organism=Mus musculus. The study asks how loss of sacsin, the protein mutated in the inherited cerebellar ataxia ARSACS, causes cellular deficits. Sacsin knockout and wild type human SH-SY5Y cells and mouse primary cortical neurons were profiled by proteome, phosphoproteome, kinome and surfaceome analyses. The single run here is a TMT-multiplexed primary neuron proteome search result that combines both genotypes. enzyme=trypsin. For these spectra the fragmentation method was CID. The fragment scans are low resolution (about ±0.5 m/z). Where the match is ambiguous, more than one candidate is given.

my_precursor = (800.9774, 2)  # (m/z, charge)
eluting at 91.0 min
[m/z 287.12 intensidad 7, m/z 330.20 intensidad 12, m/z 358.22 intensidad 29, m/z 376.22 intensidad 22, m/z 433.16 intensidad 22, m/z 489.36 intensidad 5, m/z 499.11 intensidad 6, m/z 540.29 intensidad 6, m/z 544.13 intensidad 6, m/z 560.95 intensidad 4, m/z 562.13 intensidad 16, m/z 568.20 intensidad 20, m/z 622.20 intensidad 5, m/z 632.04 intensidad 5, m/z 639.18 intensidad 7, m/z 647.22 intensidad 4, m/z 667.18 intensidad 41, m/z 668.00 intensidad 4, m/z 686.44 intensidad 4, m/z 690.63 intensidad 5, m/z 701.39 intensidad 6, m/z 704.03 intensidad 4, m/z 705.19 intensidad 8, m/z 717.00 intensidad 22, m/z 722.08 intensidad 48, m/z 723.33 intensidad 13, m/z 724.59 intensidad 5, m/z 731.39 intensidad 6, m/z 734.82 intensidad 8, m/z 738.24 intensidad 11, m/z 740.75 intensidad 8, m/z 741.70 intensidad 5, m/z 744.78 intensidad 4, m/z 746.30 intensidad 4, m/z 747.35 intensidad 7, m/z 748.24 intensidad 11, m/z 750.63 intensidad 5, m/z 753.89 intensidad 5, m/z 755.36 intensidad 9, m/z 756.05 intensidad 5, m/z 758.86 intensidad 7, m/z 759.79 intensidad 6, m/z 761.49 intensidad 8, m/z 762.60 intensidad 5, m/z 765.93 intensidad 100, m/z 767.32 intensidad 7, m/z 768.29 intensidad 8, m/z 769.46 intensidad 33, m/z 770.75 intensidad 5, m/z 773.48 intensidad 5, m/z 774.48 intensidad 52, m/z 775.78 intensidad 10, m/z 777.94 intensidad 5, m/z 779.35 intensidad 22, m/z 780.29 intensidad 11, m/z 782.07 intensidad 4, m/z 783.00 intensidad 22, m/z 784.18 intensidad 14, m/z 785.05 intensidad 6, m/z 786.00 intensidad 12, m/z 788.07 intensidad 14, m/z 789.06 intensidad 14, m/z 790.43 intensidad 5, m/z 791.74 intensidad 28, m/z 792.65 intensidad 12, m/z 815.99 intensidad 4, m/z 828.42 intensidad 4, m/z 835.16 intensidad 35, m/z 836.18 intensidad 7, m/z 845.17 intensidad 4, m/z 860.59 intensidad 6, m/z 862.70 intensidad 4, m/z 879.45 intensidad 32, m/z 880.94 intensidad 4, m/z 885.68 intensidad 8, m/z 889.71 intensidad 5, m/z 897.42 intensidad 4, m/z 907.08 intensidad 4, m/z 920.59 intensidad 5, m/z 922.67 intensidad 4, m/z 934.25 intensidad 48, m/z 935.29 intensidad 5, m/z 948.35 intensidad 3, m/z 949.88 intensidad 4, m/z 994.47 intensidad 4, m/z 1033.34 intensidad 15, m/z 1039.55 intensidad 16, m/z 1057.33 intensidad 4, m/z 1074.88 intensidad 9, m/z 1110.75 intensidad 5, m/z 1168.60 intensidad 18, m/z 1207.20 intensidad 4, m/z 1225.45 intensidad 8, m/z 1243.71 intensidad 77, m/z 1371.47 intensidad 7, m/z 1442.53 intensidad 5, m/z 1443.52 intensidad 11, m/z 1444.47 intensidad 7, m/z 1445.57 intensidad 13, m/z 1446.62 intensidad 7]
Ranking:
1. (+229.16)-GAPLVVIC(+57.02)Q(+0.98)GK(+229.16) - almost certain
PTMs: a TMT 6/10/11-plex tag on the N-terminus, carbamidomethylation on C8, deamidation on Q9 and a TMT 6/10/11-plex tag on K11
Formula: C66[13C]8H127N15[15N]2O19S
Theoretical neutral mass: 1599.9424 Da
Explained intensity: 44%
Bond coverage: 9 of 10
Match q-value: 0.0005
Source protein: Dihydropyrimidinase-related protein 3 (Dpysl3, Q62188)
Taxon: Mus musculus
Measured neutral mass: 1599.940 Da
Fragment annotation:
287.12: b1
330.20: a2
358.22: b2 or y1-18
376.22: y1
433.16: y2
540.29: a4
544.13: y3-18
562.13: y3
568.20: b4
667.18: b5
668.00: b5 M+1
705.19: y4-17
722.08: y4
748.24: b6-18
791.74: precursor-18^2
835.16: y5
836.18: y5 M+1
879.45: b7
934.25: y6
935.29: y6 M+1
1033.34: y7
1039.55: b8
1168.60: b9
1225.45: b10
1243.71: y9